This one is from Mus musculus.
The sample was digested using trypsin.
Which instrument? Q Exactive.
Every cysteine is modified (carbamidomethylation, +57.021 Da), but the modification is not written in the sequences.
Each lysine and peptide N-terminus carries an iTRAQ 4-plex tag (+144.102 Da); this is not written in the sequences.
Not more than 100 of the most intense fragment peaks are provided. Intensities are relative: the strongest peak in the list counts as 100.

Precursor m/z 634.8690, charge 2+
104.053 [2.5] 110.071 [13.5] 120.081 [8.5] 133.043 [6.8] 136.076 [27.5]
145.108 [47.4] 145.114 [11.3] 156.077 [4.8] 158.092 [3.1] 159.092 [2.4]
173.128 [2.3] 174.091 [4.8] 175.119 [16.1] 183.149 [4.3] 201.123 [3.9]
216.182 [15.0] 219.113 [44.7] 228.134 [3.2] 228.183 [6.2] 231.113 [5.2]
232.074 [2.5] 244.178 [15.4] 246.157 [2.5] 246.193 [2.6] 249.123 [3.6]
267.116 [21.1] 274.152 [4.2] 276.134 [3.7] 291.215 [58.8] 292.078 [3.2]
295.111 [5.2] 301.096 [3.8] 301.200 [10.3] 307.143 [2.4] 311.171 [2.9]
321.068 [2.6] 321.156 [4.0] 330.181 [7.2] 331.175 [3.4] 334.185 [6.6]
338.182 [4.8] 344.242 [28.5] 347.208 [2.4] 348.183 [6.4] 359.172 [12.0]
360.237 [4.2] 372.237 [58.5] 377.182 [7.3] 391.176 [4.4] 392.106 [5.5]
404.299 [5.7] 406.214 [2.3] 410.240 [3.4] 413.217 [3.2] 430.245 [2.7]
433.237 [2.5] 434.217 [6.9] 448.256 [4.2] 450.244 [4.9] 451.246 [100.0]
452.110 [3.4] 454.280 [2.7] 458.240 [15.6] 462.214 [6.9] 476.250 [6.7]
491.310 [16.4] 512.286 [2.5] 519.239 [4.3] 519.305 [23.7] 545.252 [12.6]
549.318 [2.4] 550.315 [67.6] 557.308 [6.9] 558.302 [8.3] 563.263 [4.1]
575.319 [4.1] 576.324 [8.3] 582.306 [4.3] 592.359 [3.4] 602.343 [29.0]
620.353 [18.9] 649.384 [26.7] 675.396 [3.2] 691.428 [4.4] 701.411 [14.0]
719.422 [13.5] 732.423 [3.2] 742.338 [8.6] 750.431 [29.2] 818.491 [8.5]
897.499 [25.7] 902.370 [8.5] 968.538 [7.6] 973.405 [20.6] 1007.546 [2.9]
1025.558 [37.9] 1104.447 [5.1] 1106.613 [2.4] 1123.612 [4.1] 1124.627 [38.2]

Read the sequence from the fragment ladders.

Charge 2+ and m/z 634.8690 put the neutral mass of the precursor at 1267.723 Da.

y ions read from the C-terminal end; the starting point is water plus a proton (19.018):
y1 291.215: +272.197 = K(+144.10)
y2 451.246: +160.031 = C(+57.02)
y3 550.315: +99.069 = V
y4 649.384: +99.069 = V
y5 750.431: +101.047 = T
y6 897.499: +147.068 = F
y7 968.538: +71.039 = A
y8 1025.558: +57.020 = G
What remains between the final y ion and the whole peptide (MH+)? 243.17 = V with the terminal +144.10

Here is the b series, read from the N-terminus and starting from a proton (1.007):
b1 244.178: +243.171 = V with the terminal +144.10
b2 301.200: +57.022 = G
b3 372.237: +71.037 = A
b4 519.305: +147.068 = F
b5 620.353: +101.048 = T
b6 719.422: +99.069 = V
b7 818.491: +99.069 = V
Remainder from the last b ion to MH+ minus water: 432.23 = a gap consistent with C(+57.02) + K(+144.10)

Assigned peptide VGAFTVVCK, theoretical mass 1267.720 Da.

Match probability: 99%
Labelled peaks: 120.081 -> Imm-F, 133.043 -> Imm-C(cam), 145.108 -> cleaved tag, 173.128 -> internal-TV-CO, 201.123 -> internal-TV, 216.182 -> a1, 219.113 -> internal-AF, 231.113 -> internal-FT-H2O, 244.178 -> b1, 249.123 -> internal-FT, 276.134 -> internal-GAF, 291.215 -> y1, 301.200 -> b2, 344.242 -> a3, 372.237 -> b3, 377.182 -> internal-GAFT, 433.237 -> y2-H2O, 434.217 -> y2-NH3, 451.246 -> y2, 491.310 -> a4, 519.305 -> b4, 550.315 -> y3, 592.359 -> a5, 602.343 -> b5-H2O, 620.353 -> b5, 649.384 -> y4, 691.428 -> a6, 701.411 -> b6-H2O, 719.422 -> b6, 732.423 -> y5-H2O, 750.431 -> y5, 818.491 -> b7, 897.499 -> y6, 968.538 -> y7, 1007.546 -> y8-H2O, 1025.558 -> y8